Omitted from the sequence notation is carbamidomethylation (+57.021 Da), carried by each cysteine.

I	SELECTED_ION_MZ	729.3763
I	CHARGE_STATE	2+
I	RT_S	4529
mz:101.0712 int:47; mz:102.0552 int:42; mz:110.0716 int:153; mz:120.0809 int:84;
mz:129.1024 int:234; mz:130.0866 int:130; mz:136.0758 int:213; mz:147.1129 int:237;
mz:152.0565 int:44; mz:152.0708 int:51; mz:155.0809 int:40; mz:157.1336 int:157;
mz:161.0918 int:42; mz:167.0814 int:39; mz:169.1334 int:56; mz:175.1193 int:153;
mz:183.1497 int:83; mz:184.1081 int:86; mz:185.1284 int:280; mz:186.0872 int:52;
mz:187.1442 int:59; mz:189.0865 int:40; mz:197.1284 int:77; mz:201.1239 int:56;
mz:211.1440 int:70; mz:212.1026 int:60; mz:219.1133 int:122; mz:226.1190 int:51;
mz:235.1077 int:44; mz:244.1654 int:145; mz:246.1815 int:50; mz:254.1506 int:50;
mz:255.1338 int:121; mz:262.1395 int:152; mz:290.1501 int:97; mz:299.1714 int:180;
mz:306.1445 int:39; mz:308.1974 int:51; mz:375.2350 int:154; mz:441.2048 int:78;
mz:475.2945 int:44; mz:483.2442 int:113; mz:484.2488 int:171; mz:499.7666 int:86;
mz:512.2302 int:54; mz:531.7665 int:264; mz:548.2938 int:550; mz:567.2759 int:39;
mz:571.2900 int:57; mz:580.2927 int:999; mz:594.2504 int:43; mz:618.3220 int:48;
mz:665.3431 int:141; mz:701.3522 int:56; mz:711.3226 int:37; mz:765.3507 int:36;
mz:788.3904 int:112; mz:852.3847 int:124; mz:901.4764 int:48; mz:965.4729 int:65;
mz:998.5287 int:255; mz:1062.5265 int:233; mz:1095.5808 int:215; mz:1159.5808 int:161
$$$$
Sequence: LANPPLSM[Oxidation]QDISR (confidence 99%)
Calculated mass: 1456.7344 Da
Matched peaks:
- 101.0712: imm(Q)
- 157.1336: a2
- 175.1193: y1
- 185.1284: b2
- 299.1714: b3
- 308.1974: int PPL
- 375.2350: y3
- 483.2442: y8^2+
- 499.7666: y9-CH4SO^2+
- 531.7665: y9^2+
- 548.2938: y10-CH4SO^2+
- 571.2900: y10-H2O^2+
- 580.2927: y10^2+
- 618.3220: y5
- 765.3507: y6
- 788.3904: y7-CH4SO
- 852.3847: y7
- 901.4764: y8-CH4SO
- 965.4729: y8
- 998.5287: y9-CH4SO
- 1062.5265: y9
- 1095.5808: y10-CH4SO
- 1159.5808: y10

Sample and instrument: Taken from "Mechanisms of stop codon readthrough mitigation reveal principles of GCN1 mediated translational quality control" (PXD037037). The study's record names Caenorhabditis elegans and Homo sapiens. The digest was prepared with trypsin. Measured on Q Exactive HF (HCD).